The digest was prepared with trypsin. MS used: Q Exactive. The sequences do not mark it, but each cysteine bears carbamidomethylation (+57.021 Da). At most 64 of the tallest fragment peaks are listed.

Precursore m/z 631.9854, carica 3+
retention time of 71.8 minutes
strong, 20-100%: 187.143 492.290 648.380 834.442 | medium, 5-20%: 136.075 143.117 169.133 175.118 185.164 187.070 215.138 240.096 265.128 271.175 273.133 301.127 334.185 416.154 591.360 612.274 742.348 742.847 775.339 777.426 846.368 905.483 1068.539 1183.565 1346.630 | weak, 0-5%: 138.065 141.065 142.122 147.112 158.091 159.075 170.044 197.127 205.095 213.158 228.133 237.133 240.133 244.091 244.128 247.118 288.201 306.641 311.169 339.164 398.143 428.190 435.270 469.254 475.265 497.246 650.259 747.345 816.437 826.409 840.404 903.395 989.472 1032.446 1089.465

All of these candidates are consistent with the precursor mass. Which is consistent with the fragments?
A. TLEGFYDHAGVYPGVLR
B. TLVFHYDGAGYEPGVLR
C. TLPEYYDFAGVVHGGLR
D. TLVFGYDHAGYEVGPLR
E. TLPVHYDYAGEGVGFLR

Answer: E
Matched b and y ions by option: 5 for A, 5 for B, 4 for C, 5 for D and 17 for E.

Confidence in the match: 99%
Peak assignments:
- 136.08: imm Y
- 158.09: y1-NH3
- 159.08: GE-CO internal
- 175.12: y1
- 187.07: GE internal
- 187.14: a2
- 197.13: b2-H2O
- 205.10: GF internal
- 215.14: b2
- 237.13: VH internal
- 244.09: GEG internal
- 271.18: y2-NH3
- 273.13: HY-CO internal
- 288.20: y2
- 301.13: HY internal
- 334.19: PVH internal
- 416.15: HYD internal
- 435.27: y3
- 475.27: y4-NH3
- 492.29: y4
- 497.25: PVHY internal
- 591.36: y5
- 612.27: PVHYD internal
- 648.38: y6
- 742.35: y13²⁺
- 742.85: y13²⁺ M+1
- 775.34: PVHYDY internal
- 777.43: y7
- 816.44: y8-H2O
- 826.41: b7
- 834.44: y8
- 840.40: y15²⁺
- 905.48: y9
- 989.47: b8
- 1068.54: y10
- 1183.57: y11
- 1346.63: y12